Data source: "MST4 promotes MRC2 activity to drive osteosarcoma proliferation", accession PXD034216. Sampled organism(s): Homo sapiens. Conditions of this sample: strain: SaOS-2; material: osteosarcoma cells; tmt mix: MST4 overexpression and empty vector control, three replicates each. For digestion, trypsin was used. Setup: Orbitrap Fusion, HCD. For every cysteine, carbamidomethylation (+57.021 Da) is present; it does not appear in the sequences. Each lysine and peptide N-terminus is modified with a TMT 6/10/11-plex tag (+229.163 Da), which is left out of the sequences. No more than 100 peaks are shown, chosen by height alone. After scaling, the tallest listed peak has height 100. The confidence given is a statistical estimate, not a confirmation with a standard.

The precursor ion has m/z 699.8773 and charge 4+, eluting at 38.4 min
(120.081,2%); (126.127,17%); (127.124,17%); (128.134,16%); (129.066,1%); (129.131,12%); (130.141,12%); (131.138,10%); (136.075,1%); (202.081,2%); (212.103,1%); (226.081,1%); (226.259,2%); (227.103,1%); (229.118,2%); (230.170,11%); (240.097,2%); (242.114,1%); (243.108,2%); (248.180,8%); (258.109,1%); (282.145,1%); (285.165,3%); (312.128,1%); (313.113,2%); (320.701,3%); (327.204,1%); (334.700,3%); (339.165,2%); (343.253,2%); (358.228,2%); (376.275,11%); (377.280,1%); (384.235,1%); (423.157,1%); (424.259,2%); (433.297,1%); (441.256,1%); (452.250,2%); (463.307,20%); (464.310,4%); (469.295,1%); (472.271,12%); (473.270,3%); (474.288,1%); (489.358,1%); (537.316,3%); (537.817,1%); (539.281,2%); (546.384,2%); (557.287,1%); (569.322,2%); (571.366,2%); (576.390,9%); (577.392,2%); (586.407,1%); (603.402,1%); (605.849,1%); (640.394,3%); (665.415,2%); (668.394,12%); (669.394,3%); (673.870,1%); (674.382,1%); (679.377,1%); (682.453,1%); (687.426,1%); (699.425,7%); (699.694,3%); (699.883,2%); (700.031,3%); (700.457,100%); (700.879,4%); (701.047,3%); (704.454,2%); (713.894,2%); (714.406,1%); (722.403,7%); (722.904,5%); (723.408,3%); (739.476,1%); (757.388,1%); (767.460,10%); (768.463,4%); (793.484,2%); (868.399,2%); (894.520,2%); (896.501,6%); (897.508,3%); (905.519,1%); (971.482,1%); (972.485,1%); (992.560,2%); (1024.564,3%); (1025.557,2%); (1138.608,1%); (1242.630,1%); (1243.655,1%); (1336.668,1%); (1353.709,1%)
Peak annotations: [(376.275, "y1"), (463.307, "y2"), (576.390, "y3"), (704.454, "y4"), (905.519, "y6"), (992.560, "y7"), (673.870, "y11(2+)"), (722.403, "y12(2+)"), (358.228, "b1"), (472.271, "b2"), (569.322, "b3"), (668.394, "b4"), (767.460, "b5"), (896.501, "b6"), (1024.564, "b7"), (1138.608, "b8"), (687.426, "y4-NH3"), (713.894, "y12-NH3(2+)"), (1336.668, "b10-NH3"), (640.394, "a4"), (202.081, "internal NS"), (212.103, "internal NP"), (229.118, "internal VE"), (240.097, "internal EQ-H2O"), (242.114, "internal PSG"), (243.108, "internal QN"), (258.109, "internal EQ"), (282.145, "internal PPS"), (339.165, "internal PPSG"), (452.250, "internal PPSGL"), (539.281, "internal PPSGLS"), (230.170, "tag ion"), (126.127, "tag reporter"), (127.124, "tag reporter"), (128.134, "tag reporter"), (129.131, "tag reporter"), (130.141, "tag reporter"), (131.138, "tag reporter"), (377.280, "y1 iso1"), (464.310, "y2 iso1"), (473.270, "b2 iso1"), (577.392, "y3 iso1"), (669.394, "b4 iso1"), (722.904, "y12(2+) iso1"), (723.408, "y12(2+) iso2"), (768.463, "b5 iso1"), (897.508, "b6 iso1")]
Best hit: QNPVVEQNSQPPSGLSSNQLSK 0.99
Modified residues: only the fixed ones; Chemical formula: C113[13C]8H200N32[15N]2O41; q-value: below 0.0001; Source protein: Transcription intermediary factor 1-alpha (TRIM24, O15164); Species: Homo sapiens; Neutral mass: 2795.480 Da; Order not shown by the fragments: S9-Q10, P12-L15, S17-N18